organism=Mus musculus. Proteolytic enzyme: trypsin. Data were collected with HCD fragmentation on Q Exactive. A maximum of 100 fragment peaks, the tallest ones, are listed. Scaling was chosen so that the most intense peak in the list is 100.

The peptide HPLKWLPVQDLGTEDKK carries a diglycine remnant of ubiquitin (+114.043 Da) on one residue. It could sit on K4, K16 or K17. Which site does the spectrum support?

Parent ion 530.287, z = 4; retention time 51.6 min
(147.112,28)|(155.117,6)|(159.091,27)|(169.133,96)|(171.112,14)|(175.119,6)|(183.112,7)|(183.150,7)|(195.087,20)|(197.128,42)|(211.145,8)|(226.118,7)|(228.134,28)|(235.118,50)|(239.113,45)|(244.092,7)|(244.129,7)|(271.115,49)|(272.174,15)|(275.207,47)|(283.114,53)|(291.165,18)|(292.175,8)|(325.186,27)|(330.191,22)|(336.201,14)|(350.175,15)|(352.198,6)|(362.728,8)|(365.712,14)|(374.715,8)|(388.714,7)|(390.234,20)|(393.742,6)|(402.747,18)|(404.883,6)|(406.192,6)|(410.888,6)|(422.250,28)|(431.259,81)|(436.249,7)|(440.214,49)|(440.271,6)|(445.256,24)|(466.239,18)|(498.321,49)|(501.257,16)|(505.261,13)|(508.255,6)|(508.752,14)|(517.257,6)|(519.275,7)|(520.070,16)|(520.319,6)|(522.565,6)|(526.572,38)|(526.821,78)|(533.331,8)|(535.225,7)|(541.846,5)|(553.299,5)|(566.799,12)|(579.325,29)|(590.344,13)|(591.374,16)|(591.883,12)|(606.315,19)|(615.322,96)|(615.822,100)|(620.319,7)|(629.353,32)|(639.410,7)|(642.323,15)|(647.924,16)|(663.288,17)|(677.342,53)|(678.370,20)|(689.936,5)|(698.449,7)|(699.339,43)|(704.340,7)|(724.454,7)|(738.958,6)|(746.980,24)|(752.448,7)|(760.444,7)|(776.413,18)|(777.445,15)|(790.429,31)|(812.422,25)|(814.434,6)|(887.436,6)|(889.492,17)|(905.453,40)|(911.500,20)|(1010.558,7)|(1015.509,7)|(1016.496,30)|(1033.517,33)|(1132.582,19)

Site assignment: K4 (HPLK(gg)WLPVQDLGTEDKK). ion(s): y2 at 275.207, y11^2+ at 615.322 and y6 at 677.342 | fits: K4 | does not fit: K16. Compatible with y2 at 275.207, y11^2+ at 615.322 and y6 at 677.342: K4. Not compatible: K17.

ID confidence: confident
Peak assignments: 615.822 y11^2+ isotope; 615.322 y11^2+; 677.342 y6; 235.118 b2; 440.214 internal PVQD; 275.207 y2; 905.453 y8; 1033.517 y9; 790.429 y7; 1016.496 y9-NH3; 147.112 y1; 325.186 internal PVQ; 159.091 imm. W; 445.256 b6^2+; 330.191 b3-H2O; 390.234 y3; 606.315 y11-H2O^2+; 1132.582 y10; 776.413 b5; 889.492 b6; 508.752 y9-NH3^2+; 590.344 b4; 566.799 y10^2+; 752.448 internal PLK(gg)WL; 620.319 y5; 1015.509 y9-H2O; 519.275 y4; 388.714 b5^2+; 436.249 b6-H2O^2+; 508.255 y9-H2O^2+; 887.436 y8-H2O; 517.257 y9^2+; 553.299 internal PVQDL